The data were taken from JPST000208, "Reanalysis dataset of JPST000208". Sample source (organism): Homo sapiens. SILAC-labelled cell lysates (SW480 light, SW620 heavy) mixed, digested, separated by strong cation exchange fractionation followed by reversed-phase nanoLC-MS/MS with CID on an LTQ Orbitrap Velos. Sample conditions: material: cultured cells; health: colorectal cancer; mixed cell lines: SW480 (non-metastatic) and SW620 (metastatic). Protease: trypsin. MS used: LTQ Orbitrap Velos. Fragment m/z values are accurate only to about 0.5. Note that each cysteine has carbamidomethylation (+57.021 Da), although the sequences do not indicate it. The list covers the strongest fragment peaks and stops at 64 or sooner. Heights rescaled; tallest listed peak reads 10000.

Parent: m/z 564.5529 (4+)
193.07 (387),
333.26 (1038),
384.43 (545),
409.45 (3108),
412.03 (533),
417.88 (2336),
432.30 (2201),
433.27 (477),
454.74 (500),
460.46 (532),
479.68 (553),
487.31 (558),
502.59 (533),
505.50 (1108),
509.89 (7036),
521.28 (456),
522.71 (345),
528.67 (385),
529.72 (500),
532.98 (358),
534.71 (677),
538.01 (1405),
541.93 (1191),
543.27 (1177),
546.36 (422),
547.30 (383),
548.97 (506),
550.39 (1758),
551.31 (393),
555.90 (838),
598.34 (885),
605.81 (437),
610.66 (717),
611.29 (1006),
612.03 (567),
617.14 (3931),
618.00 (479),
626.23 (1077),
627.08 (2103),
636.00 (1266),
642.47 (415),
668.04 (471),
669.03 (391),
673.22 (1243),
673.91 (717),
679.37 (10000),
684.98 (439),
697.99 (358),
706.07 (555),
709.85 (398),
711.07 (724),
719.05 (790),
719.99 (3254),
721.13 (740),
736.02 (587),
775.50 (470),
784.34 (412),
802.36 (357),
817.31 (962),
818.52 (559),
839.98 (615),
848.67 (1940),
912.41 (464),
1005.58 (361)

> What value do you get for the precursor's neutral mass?
The value is 2254.182 Da, the product of (m/z − 1.00728) and 4.

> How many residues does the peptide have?
The peptide has 20 residues.

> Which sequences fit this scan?
GYWGNKIGKPHTVPCKVTGR (very strong)

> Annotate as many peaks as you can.
193.07: a2
333.26: y3
409.45: y7^2
417.88: y11^3
432.30: y4
433.27: y4 13C
543.27: y5-NH3
598.34: y16^3
617.14: y17^3
626.23: y11^2
673.22: y18-H2O^3
679.37: y18^3
719.05: y13^2
719.99: b13^2
775.50: y14^2
802.36: b7-NH3
817.31: y7
848.67: b15^2
912.41: b16^2

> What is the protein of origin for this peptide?
Small ribosomal subunit protein uS5 (RPS2, P15880), residues 168 to 187.

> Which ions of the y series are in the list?
y3, y4, y7, y11, y13, y14, y16, y17 and y18.